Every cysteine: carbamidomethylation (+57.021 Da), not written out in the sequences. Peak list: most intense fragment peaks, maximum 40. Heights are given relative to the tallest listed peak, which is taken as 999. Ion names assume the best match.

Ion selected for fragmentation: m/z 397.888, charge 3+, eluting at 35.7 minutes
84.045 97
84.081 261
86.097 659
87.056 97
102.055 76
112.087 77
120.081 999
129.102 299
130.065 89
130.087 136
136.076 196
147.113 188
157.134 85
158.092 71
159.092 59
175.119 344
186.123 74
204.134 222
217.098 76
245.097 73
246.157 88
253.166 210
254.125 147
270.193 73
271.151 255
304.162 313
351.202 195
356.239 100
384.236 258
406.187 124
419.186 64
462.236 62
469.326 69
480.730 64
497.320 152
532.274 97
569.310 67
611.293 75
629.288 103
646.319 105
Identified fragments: 84.05 is immonium E-18, 84.08 is immonium K-17, 86.10 is immonium L/I, 87.06 is a1, 102.06 is immonium E, 112.09 is immonium R-17, 120.08 is immonium F, 129.10 is y1-18, 130.09 is y1-17, 147.11 is y1, 186.12 is y2-18, 204.13 is y2, 254.13 is b2-17, 270.19 is internal RL, 271.15 is b2, 351.20 is y3, 356.24 is a3, 384.24 is b3, 462.24 is y4-18, 469.33 is a4, 497.32 is b4
First choice: NRLINTEFGK
Match probability: 99%
PTMs: none; Formula: C52H86N16O16; Intensity explained: 66%; Protein match: Large ribosomal subunit protein eL14 (DPMN_171059, A0A9D4DZ23); Protein positions: 121-130; Measured neutral mass: 1190.642 Da; Residues the ladder does not order: N1-R2, N5-E7

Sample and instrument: The sample was obtained from Dreissena polymorpha. The protein sample was treated with trypsin for digestion. Acquisition was done on Q Exactive HF.